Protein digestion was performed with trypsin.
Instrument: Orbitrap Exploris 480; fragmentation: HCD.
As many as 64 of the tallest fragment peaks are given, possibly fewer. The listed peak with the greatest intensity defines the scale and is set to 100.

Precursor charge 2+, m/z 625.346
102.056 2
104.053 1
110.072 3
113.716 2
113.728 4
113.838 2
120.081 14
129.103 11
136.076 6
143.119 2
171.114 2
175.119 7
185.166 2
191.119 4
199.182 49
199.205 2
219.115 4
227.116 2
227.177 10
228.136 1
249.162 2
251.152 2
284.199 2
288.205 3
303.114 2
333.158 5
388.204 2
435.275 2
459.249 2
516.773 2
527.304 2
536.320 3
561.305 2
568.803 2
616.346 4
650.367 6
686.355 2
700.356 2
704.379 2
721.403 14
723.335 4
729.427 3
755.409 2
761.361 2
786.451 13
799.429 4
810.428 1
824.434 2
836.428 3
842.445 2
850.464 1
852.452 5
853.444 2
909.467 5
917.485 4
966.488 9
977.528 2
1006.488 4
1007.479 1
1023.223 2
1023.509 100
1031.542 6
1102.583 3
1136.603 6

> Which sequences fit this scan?
LIGGGMANTFLR
Probability correct: 0.99

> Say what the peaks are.
104.053 imm(M)
120.081 imm(F)
143.119 internal IG-CO
171.114 internal IG
175.119 y1
199.182 a2
227.177 b2
228.136 internal IGG
284.199 b3
288.205 y2
303.114 internal GGGM
435.275 y3
536.320 y4
568.803 y11++
616.346 p-H2O++
650.367 y5
704.379 y6-NH3
721.403 y6
852.452 y7
909.467 y8
966.488 y9
1006.488 y10-NH3
1023.509 y10
1136.603 y11

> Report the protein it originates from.
Phosphoglycerate kinase (pgk, A0A8S0WDY2), residues 217 to 228.

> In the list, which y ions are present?
y1, y2, y3, y4, y5, y6, y7, y8, y9, y10 and y11.

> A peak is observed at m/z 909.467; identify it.
That's y8 at m/z 909.467, in other words the last 8 residues (GMANTFLR), charge 1+.